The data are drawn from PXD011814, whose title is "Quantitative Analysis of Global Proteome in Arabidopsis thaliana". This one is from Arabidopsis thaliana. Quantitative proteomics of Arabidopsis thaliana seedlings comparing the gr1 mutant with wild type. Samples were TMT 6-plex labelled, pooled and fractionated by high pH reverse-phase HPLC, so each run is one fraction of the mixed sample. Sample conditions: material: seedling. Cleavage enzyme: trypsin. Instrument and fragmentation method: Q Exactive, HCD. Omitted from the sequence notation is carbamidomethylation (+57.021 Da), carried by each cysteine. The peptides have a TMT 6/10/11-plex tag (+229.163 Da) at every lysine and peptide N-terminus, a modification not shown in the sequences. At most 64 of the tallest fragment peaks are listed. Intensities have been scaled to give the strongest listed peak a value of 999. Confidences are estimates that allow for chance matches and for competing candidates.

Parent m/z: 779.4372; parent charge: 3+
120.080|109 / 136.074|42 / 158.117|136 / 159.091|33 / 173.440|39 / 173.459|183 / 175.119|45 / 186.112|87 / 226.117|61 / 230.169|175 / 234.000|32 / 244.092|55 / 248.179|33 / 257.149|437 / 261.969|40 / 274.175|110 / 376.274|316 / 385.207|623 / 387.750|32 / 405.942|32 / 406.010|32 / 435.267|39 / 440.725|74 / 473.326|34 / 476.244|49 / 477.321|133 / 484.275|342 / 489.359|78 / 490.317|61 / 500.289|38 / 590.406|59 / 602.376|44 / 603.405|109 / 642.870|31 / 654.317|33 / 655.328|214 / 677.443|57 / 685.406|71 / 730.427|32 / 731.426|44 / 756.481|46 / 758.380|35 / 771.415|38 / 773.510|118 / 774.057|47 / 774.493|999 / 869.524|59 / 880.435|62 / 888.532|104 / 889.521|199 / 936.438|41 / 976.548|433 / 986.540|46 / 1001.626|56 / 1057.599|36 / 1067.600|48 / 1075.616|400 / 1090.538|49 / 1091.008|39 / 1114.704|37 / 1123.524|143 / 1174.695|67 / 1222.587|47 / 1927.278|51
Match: FYDPQAGDVLIDGINLK, probability 99%
Elemental formula: C102[13C]8H172N22[15N]2O31 | Error: +2.9 ppm | Explained intensity: 32% | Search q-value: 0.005 | Observed mass: 2335.290 Da
Interpreted peaks: 120.080 (imm. F); 136.074 (imm. Y); 230.169 (whole tag); 244.092 (int AGD); 376.274 (y(1)+); 385.207 (int GDVL); 489.359 (y(2)+); 603.405 (y(3)+); 655.328 (b(3)+); 756.481 (y(5)-NH3+); 773.510 (y(5)+); 880.435 (b(5)+); 888.532 (y(6)+); 1001.626 (y(7)+); 1114.704 (y(8)+); 1123.524 (b(8)+); 1222.587 (b(9)+)